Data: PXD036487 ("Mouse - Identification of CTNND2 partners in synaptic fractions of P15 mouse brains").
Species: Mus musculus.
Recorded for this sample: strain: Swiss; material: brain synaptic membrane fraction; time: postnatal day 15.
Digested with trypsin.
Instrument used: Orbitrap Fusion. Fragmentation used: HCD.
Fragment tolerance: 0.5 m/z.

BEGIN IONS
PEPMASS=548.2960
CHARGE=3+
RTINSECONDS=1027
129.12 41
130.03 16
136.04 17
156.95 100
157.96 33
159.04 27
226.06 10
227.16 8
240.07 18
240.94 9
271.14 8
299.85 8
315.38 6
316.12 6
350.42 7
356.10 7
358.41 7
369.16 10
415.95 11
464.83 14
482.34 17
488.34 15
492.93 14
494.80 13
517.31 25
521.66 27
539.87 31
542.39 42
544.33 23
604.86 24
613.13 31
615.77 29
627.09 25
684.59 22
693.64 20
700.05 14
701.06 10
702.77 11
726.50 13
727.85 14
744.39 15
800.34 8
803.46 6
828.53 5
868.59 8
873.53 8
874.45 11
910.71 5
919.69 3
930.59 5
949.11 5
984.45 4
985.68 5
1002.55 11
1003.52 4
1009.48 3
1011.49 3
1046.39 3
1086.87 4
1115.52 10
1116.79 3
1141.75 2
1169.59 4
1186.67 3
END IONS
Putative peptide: EKQAALEEEQARLK
Match probability: 95%
Modified residues: none; Chemical formula: C69H119N21O25; Intensity explained: 26%; Backbone bonds with an ion: 6 of 13; Stretches of unproven order: E1-K2, Q3-A4, E9-K14
Explained peaks: 542.39 (p-H2O(3+)), 129.12 (y1-H2O), 684.59 (y12-H2O(2+)), 693.64 (y12(2+)), 240.07 (b2-H2O), 744.39 (y6), 492.93 (y8-H2O(2+)), 726.50 (y6-H2O), 1002.55 (y8), 369.16 (b3-NH3), 1115.52 (y9), 873.53 (y7), 1003.52 (y8 isotope), 1169.59 (y10-NH3), 984.45 (y8-H2O), 1011.49 (b9-NH3), 1186.67 (y10)